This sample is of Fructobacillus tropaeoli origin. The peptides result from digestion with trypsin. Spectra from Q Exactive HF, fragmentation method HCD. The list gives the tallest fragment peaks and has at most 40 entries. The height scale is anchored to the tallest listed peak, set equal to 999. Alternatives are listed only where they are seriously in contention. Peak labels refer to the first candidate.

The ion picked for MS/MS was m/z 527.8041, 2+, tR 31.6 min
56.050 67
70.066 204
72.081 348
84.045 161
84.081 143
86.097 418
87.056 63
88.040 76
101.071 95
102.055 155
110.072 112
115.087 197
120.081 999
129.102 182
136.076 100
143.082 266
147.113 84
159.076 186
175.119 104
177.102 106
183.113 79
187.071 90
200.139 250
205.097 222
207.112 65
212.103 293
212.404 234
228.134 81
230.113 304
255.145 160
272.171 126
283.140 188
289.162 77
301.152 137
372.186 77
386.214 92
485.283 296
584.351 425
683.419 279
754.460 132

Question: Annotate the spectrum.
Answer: Imm-P = 70.07, Imm-V = 72.08, Imm-N = 87.06, a2 = 115.09, b2 = 143.08, AS internal = 159.08, y1 = 175.12, b3-H2O = 212.10, b3 = 230.11, y2-NH3 = 255.15, y2 = 272.17, b4-H2O = 283.14, b4 = 301.15, b5 = 372.19, y3 = 386.21, y4 = 485.28, y5 = 584.35, y6 = 683.42, y7 = 754.46

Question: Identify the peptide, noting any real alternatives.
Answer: AASAAVVVNPR (confident, 99%)

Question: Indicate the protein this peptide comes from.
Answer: Large ribosomal subunit protein uL10 (rplJ, A0A3F3HHF4), residues 22 to 32.

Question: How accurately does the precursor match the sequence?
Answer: The error is +0.5 ppm relative to the theoretical m/z of 527.8038.